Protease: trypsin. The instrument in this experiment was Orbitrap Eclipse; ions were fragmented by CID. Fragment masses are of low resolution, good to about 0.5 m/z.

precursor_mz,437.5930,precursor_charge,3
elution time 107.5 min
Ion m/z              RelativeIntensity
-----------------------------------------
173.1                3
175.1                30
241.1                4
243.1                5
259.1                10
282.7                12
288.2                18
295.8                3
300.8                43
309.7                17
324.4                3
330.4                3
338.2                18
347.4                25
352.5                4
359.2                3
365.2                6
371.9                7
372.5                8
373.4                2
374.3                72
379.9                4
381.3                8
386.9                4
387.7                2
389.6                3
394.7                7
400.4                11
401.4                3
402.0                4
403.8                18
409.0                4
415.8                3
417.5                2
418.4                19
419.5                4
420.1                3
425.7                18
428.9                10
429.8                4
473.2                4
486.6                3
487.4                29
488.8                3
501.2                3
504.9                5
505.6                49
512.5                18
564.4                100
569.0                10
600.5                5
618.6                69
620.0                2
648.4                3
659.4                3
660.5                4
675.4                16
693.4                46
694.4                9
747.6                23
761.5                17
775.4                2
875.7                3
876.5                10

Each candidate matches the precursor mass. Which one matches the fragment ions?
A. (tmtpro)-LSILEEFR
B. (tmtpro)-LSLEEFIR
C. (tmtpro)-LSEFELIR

Choice B ((tmtpro)-LSLEEFIR).

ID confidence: near certain
Identified fragments: 175.1 = y1 | 288.2 = y2 | 564.4 = y4 | 282.7 = y4++ | 693.4 = y5 | 347.4 = y5++ | 403.8 = y6++ | 418.4 = b1 | 505.6 = b2 | 618.6 = b3 | 747.6 = b4 | 374.3 = b4++ | 512.5 = b6++ | 569.0 = b7++ | 675.4 = y5-H2O | 338.2 = y5-H2O++ | 487.4 = b2-H2O | 600.5 = b3-H2O | 876.5 = b5 or y7-NH3 | 419.5 = b1 13C | 694.4 = y5 13C